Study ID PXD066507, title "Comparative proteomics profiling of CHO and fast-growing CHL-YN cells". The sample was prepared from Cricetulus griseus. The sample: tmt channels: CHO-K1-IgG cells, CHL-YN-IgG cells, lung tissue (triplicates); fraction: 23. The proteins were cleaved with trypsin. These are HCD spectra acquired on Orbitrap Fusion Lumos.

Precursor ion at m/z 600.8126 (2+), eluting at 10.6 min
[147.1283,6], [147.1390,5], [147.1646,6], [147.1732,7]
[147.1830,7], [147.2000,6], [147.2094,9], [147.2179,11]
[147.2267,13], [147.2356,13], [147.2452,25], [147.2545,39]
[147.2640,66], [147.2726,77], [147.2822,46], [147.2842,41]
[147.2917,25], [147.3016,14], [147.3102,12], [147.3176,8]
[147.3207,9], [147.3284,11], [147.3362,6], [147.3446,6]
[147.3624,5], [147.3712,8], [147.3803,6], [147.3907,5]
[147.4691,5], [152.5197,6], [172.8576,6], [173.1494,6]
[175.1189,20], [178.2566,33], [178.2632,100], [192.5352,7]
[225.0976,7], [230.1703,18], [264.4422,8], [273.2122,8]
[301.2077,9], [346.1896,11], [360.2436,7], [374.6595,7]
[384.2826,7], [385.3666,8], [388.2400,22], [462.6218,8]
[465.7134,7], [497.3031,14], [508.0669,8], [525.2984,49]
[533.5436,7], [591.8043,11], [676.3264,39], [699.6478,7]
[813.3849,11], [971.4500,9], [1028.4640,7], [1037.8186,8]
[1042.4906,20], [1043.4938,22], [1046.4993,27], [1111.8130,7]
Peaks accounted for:
175.1189  y1
230.1703  whole tag
273.2122  a1
301.2077  b1
346.1896  b5-H2O^2
360.2436  a2
388.2400  b2
497.3031  a3
525.2984  b3
591.8043  parent-H2O^2
676.3264  y6
813.3849  y7
Proposed peptide: (+229.16)-ASHPSTSER
Est. probability: 90%
Modifications: a TMT 6/10/11-plex tag on the N-terminus
Formula: C46[13C]4H82N15[15N]O18
Calculated monoisotopic mass: 1199.6098 Da
Matched intensity: 21%
Cleavages seen: 4 of 8
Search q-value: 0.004
Measured neutral mass: 1199.611 Da